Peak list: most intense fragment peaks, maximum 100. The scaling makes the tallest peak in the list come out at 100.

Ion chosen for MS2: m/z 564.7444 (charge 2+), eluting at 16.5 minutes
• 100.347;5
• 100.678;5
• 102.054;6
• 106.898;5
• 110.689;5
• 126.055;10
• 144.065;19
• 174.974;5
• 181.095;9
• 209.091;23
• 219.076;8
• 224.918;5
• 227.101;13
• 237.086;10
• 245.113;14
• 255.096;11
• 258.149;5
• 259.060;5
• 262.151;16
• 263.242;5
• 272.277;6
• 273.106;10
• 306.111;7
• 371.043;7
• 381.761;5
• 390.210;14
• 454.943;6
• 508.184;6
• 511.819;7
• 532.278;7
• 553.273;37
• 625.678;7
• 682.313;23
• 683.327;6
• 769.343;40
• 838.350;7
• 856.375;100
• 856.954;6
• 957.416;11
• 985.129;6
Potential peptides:
#1 (+42.01)-ETSSEYQSR	99%
Mods: acetylation on the N-terminus | Chemical formula: C45H69N13O21 | Precursor error: +1.0 ppm | Protein match: Histamine N-methyltransferase (HNMT, P50135) | Location: 118-126 | Organism: Homo sapiens | Observed mass: 1127.474 Da | Residues the ladder does not order: S8-R9
Peak identities: 102.054 imm(E); 144.065 a1; 245.113 a2; 255.096 b2-H2O; 262.151 y2; 273.106 b2; 390.210 y3; 553.273 y4; 682.313 y5; 769.343 y6; 856.375 y7; 957.416 y8

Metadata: Species: Homo sapiens. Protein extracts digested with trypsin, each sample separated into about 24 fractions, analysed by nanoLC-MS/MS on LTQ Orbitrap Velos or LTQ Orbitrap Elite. Digested with trypsin. These are HCD spectra.